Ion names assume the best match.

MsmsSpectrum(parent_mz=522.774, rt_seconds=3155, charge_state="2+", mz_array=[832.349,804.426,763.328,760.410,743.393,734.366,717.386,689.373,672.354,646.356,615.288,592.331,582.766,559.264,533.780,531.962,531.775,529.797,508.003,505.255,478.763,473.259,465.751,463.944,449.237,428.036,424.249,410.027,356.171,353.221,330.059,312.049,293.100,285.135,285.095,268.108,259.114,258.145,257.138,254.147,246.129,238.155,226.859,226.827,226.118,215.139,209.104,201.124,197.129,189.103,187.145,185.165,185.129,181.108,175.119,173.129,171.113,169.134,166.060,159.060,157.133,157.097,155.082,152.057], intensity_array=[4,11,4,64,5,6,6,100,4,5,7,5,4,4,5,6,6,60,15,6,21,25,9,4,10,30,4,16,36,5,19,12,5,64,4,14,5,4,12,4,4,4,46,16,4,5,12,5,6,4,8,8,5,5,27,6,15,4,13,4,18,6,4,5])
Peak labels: 175.119 is y1 | 226.118 is int. APG | 257.138 is a2 | 285.135 is b2 | 356.171 is b3 | 449.237 is y9++ | 689.373 is y7 | 760.410 is y8
Proposed peptide: FHAPGGFGVR (99%)
Chemical formula: C49H69N15O11; Calculated monoisotopic mass: 1043.5301 Da; Backbone bonds with an ion: 4 of 9; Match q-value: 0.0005; Source protein: Biotin carboxylase (accC, Q8X9B6); Residues: 357-366; Measured neutral mass: 1043.533 Da

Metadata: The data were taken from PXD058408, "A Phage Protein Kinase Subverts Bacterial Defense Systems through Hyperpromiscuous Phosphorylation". Sample: Escherichia coli. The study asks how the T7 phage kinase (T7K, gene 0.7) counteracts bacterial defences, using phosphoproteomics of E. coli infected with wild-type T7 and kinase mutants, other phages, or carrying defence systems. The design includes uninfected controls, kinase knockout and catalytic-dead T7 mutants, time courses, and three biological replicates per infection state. Sample details: material: cells. Peptides were produced with trypsin as the protease. The spectra were recorded with HCD fragmentation.